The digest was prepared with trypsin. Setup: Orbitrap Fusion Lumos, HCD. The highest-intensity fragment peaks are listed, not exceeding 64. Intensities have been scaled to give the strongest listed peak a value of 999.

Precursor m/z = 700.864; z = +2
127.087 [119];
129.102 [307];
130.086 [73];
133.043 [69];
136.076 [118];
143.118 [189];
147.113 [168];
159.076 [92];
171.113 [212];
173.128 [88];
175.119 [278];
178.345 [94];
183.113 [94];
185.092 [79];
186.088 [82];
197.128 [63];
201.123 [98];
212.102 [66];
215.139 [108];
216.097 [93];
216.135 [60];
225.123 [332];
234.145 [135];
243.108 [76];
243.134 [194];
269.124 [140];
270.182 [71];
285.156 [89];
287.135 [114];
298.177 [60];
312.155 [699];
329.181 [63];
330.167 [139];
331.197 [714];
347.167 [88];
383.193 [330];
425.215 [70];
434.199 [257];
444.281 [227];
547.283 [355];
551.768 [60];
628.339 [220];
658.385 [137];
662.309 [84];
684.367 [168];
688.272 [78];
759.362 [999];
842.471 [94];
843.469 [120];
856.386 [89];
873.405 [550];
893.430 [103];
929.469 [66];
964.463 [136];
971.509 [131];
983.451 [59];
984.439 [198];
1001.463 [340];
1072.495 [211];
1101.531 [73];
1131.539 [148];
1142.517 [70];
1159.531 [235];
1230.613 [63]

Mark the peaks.
129.102 is y1-H2O+, 130.086 is y1-NH3+, 133.043 is imm(C(cam)), 143.118 is a2+, 147.113 is y1+, 171.113 is b2+, 216.135 is y2-H2O+, 234.145 is y2+, 270.182 is b3+, 285.156 is int ANV, 298.177 is int LPS, 331.197 is y3+, 444.281 is y4+, 842.471 is y8+, 971.509 is y9+, 1131.539 is y10+, 1230.613 is y11+

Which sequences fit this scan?
1) GLVC(cam)ENANVLPSK, 0.99

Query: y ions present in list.
y1, y2, y3, y4, y8, y9, y10 and y11.